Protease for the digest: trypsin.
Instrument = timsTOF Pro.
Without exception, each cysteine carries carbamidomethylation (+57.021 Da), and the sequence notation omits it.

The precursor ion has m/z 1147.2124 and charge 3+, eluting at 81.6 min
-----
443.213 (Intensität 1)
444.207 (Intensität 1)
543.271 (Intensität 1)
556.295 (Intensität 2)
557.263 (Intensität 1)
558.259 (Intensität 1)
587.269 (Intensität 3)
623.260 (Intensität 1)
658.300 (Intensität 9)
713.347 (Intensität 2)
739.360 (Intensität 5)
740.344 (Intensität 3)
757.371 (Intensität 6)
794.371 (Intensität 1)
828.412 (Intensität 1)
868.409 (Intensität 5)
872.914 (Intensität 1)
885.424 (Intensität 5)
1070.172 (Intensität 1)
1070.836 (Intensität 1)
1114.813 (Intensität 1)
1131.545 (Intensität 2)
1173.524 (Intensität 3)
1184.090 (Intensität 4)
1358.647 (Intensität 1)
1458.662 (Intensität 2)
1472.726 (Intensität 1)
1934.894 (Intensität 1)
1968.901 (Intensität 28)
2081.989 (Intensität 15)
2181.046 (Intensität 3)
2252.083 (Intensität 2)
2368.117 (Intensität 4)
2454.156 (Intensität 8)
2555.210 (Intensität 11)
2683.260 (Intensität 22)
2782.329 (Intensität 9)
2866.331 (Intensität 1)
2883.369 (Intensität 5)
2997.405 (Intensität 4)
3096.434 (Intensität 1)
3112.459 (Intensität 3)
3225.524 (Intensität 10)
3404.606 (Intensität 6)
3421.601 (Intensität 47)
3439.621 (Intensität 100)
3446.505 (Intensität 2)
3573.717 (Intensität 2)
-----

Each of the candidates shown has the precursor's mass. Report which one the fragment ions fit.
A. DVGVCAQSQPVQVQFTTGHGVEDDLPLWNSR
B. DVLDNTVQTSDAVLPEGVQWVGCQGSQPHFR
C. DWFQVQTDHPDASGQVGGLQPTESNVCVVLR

B - DVLDNTVQTSDAVLPEGVQWVGCQGSQPHFR.

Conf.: high
Identified fragments: 443.213: b4; 444.207: int(LDNT); 556.295: y4; 557.263: b5; 587.269: y10^2; 658.300: b6; 739.360: b7-18; 740.344: b7-17; 757.371: b7; 828.412: y7; 868.409: b8-17; 885.424: b8; 1173.524: y10; 1184.090: y21^2; 1358.647: b13; 1458.662: y12; 1968.901: y17; 2081.989: y18; 2181.046: y19; 2252.083: y20; 2454.156: y22; 2555.210: y23; 2683.260: y24; 2782.329: y25; 2866.331: b27-18; 2883.369: y26; 2997.405: y27; 3112.459: y28; 3225.524: y29; 3439.621: prec